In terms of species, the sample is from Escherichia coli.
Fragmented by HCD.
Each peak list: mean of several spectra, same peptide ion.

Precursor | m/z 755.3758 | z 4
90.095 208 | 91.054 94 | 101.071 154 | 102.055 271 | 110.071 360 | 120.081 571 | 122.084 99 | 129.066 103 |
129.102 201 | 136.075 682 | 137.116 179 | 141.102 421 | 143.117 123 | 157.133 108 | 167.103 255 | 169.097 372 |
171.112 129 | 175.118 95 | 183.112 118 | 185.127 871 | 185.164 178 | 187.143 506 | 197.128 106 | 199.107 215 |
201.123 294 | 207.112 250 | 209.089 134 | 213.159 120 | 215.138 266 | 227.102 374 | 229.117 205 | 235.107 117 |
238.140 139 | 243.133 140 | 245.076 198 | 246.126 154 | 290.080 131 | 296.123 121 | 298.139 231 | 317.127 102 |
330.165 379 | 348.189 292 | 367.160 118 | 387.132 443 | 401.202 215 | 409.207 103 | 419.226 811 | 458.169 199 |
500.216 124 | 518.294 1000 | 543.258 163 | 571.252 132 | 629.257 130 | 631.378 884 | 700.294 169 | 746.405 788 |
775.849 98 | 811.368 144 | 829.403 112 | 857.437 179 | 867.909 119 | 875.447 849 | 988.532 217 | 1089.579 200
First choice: APEC(cam)IEFANKHNM(cam)ALVTIEDLVAYR(cam), weak; or APEC(cam)IEFANKH(cam)NMALVTIEDLVAYR(cam), very weak; or APEC(cam)IEFANK(cam)HNMALVTIEDLVAYR(cam), very weak
The peaks do not settle the modification site.
Annotated peaks for the first candidate: 102.055 = imm. E, 110.071 = imm. H, 120.081 = imm. F, 136.075 = imm. Y, 141.102 = a2, 169.097 = b2, 298.139 = b3, 387.132 = internal PEC(cam), 458.169 = b4, 500.216 = internal PEC(cam)I, 543.258 = a5, 571.252 = b5, 629.257 = internal PEC(cam)IE, 700.294 = b6